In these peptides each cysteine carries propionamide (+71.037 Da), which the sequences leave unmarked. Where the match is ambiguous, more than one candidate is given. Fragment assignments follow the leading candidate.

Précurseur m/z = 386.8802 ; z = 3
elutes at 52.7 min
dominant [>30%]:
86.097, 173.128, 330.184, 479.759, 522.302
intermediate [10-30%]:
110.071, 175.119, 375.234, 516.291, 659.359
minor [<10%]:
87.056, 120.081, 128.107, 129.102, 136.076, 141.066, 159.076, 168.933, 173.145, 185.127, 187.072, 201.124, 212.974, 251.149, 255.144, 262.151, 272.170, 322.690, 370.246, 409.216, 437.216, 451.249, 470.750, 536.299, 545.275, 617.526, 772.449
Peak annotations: 86.097 Imm-L/I; 110.071 Imm-H; 120.081 Imm-F; 159.076 int GE-CO; 173.128 a2; 175.119 y1; 187.072 int GE; 201.124 b2; 251.149 int LH; 262.151 y2; 330.184 y5^2; 375.234 y3; 437.216 int GELH; 451.249 y7^2; 470.750 y8-H2O^2; 479.759 y8^2; 522.302 y4; 536.299 y9^2; 659.359 y5; 772.449 y6
Peptide candidates:
* SLGELHFLSR, probability 99%
Mods: none
Formula: C52H83N15O15
Monoisotopic mass: 1157.6193 Da
Explained intensity: 83%
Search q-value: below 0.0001
Protein's organism: Bos taurus
Order taken from the database: none

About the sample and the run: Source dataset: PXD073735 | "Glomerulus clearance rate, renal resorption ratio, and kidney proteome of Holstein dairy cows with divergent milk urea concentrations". The origin of the sample is Bos taurus. Conditions of this sample: strain: German Holstein; material: kidney cortex and medulla; medium: total mixed ration, 15% crude protein. The proteins underwent trypsin digestion. The mass spectrometer used for acquisition was Q Exactive HF.